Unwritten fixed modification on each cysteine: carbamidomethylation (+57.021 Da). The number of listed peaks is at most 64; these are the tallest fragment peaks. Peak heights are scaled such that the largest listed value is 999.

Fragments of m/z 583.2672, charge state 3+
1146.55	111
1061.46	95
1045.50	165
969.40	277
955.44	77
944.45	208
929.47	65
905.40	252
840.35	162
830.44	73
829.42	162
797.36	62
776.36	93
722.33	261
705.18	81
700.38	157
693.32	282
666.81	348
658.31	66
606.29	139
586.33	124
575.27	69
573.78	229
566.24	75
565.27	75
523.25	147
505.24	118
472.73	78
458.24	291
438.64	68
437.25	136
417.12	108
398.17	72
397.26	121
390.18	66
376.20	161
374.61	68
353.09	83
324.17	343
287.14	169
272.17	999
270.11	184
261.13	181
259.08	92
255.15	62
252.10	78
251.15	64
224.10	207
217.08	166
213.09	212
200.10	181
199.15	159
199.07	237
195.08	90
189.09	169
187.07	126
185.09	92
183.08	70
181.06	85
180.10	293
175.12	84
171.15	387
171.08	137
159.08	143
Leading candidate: ESAQGETTDENKGEPR
Confidence: firm
Close rivals: none
Molecular formula: C68H110N22O32; Cleavages seen: 11 of 15; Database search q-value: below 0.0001; Protein: Rab proteins geranylgeranyltransferase component A (101740100, A0A8R1WKF3); Residues: 85-100; Order not shown by the fragments: E1-S2, A3-Q4, G5-E6, G13-E14
What each peak is: {"y1": 175.12, "y2": 272.17, "y4": 458.24, "y5": 586.33, "y6": 700.38, "y7": 829.42, "y8": 944.45, "y8²⁺": 472.73, "y9": 1045.50, "y9²⁺": 523.25, "y10": 1146.55, "y10²⁺": 573.78, "y12²⁺": 666.81, "b2": 217.08, "y2-NH3": 255.15, "y12-NH3²⁺": 658.31, "y13-NH3²⁺": 722.33, "b2-H2O": 199.07, "b3-H2O": 270.11, "b4-H2O": 398.17, "a2": 189.09, "int(SA)": 159.08, "int(GE)": 187.07, "int(AQ)": 200.10, "int(SAQ)": 287.14}

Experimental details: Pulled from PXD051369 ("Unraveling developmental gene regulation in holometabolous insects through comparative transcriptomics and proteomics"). The sample was prepared from Bombyx mori. The sample: material: whole animal; time: egg, freshly laid (white); stage: egg. Protease used: trypsin. Instrument: Orbitrap Exploris 480, HCD.